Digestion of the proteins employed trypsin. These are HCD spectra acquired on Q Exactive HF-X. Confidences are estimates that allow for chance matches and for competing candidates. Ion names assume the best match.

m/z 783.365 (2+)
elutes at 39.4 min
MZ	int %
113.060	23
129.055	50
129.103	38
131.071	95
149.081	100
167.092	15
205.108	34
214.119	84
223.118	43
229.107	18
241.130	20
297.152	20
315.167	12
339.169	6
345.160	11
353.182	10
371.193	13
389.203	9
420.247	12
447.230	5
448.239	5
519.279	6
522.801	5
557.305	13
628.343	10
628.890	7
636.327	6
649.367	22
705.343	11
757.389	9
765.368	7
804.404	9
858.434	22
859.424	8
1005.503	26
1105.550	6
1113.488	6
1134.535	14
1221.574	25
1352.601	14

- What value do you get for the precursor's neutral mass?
  It comes to 1564.715 Da, via (m/z − 1.00728) × 2.

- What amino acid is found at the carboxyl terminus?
  Lysine, i.e. K.

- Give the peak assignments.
  129.103: y1-H2O+ | 214.119: b2+ | 345.160: b3+ | 420.247: y4+ | 557.305: y5+ | 628.343: y6+ | 757.389: y7+ | 858.434: y8+ | 1005.503: y9+ | 1134.535: y10+ | 1221.574: y11+

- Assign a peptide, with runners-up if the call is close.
  VNMSEFTEAHSVSK
Reliability: very strong

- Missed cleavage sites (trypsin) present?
  Count: 0.